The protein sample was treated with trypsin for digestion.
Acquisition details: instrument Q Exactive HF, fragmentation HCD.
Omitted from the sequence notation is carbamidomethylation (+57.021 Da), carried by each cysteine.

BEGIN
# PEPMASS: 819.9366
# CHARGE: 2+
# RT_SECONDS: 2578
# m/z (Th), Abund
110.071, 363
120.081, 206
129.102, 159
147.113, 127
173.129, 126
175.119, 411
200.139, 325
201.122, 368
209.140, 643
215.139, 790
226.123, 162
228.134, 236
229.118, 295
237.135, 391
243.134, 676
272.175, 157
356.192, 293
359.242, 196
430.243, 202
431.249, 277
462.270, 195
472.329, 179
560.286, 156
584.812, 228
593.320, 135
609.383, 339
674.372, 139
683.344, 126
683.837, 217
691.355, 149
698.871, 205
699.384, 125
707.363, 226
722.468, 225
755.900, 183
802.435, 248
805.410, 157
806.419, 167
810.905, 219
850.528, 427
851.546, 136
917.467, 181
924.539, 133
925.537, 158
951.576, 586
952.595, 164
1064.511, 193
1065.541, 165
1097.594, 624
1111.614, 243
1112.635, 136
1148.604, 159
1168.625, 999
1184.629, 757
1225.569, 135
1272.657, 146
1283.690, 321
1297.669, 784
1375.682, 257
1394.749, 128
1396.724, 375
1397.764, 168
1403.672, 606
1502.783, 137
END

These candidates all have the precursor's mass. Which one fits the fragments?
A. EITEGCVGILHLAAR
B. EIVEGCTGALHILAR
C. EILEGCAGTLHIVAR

B fits best.

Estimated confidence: near certain
Ion assignments: y1 = 175.12 | y3 = 359.24 | y4 = 472.33 | y5 = 609.38 | y6 = 722.47 | y8 = 850.53 | y9 = 951.58 | y10 = 1111.61 | y11 = 1168.63 | y11++ = 584.81 | y12 = 1297.67 | y13 = 1396.72 | y13++ = 698.87 | b2 = 243.13 | a2 = 215.14 | int VE-CO = 201.12 | int VE = 229.12 | Imm-H = 110.07